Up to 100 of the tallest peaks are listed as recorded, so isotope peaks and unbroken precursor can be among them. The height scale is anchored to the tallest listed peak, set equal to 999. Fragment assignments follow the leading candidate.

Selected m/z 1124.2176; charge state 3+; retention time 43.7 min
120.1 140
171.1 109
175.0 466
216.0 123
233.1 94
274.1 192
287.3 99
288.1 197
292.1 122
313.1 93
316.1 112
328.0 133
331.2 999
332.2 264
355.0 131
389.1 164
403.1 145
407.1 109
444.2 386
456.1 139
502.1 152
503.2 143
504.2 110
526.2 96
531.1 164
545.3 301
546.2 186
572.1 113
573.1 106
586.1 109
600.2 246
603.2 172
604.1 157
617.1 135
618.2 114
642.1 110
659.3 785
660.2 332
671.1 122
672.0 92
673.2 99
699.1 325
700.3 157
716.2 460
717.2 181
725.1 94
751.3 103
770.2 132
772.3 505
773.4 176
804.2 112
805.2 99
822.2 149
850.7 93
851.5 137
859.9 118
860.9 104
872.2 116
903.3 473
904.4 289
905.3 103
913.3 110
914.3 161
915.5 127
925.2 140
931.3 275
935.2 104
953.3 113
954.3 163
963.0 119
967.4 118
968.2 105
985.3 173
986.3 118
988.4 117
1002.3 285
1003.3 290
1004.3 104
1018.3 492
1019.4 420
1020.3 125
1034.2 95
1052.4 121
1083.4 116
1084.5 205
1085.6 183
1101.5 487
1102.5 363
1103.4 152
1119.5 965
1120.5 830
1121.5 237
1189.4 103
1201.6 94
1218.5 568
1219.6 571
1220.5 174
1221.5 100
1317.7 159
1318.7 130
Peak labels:
175.0 → y(1) +R
274.1 → y(2) +V
331.2 → y(3) +G
444.2 → y(4) +L
545.3 → y(5) +T
659.3 → y(6) +N
772.3 → y(7) +L
903.3 → y(8) +M
1018.3 → y(9) +D
1119.5 → y(10) +T
1218.5 → y(11) +V
1317.7 → y(12) +V
389.1 → b(3) +IFQ
617.1 → b(5) +NN
716.2 → b(6) +V
931.3 → b(8) +SQ
1002.3 → b(9) +A
1101.5 → b(10) +V
859.9 → b(16)^2
313.1 → y(3)-H2O
600.2 → b(5)-NH3
913.3 → b(8)-H2O
914.3 → b(8)-NH3
233.1 → a(2)
660.2 → y(6) 13C
717.2 → b(6) 13C
773.4 → y(7) 13C
904.4 → y(8) 13C
1102.5 → b(10) 13C
1120.5 → y(10) 13C
1318.7 → y(12) 13C
Suggested sequence: IFQNNVSQAVSAEDQSFGMVVTDMLNTLGVR - high, 99%
Chemical formula: C144H232N40O49S2
Precursor error: -0.7 ppm
Share of listed intensity explained: 53%
Cleavages seen: 19 of 30
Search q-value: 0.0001
Organism: Drosophila melanogaster
Residues the ladder does not order: I1-Q3, S7-Q8, S11-S16, F17-M19

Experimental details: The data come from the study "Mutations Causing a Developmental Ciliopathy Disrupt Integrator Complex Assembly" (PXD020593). Organisms in this study: Drosophila melanogaster and Homo sapiens. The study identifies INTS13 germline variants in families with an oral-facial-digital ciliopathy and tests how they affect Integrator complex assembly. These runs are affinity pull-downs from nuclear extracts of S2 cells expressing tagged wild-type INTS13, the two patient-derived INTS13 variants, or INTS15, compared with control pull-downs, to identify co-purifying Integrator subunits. Experimental condition: strain: S2. Protein cleavage by trypsin. Acquisition was done on Orbitrap Fusion. Fragment m/z values are accurate only to about 0.5.